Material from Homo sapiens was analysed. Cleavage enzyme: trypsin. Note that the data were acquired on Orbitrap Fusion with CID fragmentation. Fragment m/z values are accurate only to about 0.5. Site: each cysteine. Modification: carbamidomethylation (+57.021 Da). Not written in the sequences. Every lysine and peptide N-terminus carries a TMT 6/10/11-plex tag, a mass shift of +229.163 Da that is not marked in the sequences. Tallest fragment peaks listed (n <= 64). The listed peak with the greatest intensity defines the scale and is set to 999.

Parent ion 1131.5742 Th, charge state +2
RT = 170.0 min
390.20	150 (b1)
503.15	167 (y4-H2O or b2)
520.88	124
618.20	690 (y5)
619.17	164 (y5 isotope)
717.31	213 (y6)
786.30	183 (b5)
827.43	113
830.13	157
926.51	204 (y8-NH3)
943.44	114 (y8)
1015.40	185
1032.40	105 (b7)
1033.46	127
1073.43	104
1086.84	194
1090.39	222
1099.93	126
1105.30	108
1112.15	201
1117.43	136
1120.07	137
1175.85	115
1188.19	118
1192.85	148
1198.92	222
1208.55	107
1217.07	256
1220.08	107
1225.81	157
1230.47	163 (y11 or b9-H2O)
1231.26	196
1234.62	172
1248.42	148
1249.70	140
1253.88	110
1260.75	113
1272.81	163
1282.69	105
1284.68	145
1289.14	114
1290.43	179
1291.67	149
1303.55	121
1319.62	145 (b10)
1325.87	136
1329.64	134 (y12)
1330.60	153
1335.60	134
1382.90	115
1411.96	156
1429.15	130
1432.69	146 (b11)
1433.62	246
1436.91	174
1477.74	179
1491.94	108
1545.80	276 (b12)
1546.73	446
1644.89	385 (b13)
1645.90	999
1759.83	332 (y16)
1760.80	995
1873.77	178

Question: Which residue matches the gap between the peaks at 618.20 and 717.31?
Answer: Gap of 99.11 observed, consistent with residue mass 99.07 for valine (V).

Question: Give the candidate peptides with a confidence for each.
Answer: CLPGEFVSEALLVPEGCR, probability 99%

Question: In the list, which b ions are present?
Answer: b1, b5, b7, b10, b11, b12 and b13.

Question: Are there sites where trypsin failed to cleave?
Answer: Missed sites: 0.